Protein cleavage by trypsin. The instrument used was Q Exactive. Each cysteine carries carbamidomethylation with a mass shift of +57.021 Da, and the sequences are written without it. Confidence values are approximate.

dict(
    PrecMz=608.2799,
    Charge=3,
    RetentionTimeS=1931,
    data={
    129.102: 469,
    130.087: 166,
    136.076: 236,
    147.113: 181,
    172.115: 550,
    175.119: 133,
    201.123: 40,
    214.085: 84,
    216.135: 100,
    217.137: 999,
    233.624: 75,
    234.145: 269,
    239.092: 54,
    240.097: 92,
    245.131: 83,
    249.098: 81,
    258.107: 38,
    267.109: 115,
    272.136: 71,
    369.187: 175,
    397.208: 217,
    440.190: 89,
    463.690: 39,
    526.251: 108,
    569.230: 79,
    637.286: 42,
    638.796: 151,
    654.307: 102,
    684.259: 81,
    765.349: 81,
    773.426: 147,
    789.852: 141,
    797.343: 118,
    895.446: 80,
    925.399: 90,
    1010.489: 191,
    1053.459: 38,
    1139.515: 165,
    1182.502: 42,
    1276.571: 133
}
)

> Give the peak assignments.
147.113 → y1
234.145 → y2
397.208 → y3
526.251 → y4
654.307 → y5
895.446 → y7
1010.489 → y8
1139.515 → y9
1276.571 → y10
638.796 → y10++
789.852 → y13++
245.131 → b2
129.102 → y1-H2O
130.087 → y1-NH3
216.135 → y2-H2O
637.286 → y5-NH3
765.349 → y6-NH3
217.137 → a2
201.123 → int(LS)
240.097 → int(QE-H2O)
249.098 → int(HE-H2O)
258.107 → int(QE)
267.109 → int(HE)
440.190 → int(SSQH)
136.076 → immonium Y

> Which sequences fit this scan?
MLSSQHEDLQQEYSK 99%